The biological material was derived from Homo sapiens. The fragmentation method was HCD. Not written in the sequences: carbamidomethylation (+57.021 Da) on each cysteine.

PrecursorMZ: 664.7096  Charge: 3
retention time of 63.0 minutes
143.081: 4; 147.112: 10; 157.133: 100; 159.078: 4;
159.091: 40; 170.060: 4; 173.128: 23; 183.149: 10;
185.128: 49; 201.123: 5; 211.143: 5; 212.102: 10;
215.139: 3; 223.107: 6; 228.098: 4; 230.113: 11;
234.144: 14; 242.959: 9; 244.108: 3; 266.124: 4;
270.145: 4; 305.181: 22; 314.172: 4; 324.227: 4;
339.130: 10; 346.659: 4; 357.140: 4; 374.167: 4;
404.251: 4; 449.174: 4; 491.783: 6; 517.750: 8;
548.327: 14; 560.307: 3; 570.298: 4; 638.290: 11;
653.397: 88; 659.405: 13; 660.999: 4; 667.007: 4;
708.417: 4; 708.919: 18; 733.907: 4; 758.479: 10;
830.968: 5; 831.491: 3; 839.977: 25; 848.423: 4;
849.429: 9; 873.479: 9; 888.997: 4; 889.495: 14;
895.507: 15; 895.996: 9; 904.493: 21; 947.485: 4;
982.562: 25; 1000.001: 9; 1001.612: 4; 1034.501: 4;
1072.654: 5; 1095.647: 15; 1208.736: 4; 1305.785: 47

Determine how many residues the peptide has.
Peptide length = 20 residues.

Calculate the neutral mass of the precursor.
The m/z less the proton mass (1.00728), all multiplied by 3, is 1991.107 Da.

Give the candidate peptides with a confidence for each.
ALEGSTQPLLSHVALAVASK
Reliability: secure

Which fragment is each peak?
147.112 is y1, 157.133 is a2, 173.128 is internal LS-CO, 183.149 is internal PL-CO, 185.128 is b2, 201.123 is internal LS, 211.143 is internal PL, 212.102 is internal TQ-H2O, 230.113 is internal TQ, 234.144 is y2, 305.181 is y3, 314.172 is b3, 324.227 is internal PLL, 374.167 is internal GSTQ, 404.251 is y4, 491.783 is y10++, 548.327 is y11++, 653.397 is y13++, 659.405 is y7, 708.417 is y14-H2O++, 708.919 is y14-NH3++, 758.479 is y8, 830.968 is y17-H2O++, 839.977 is y17++, 895.996 is y18-NH3++, 904.493 is y18++, 982.562 is y10, 1095.647 is y11, 1208.736 is y12, 1305.785 is y13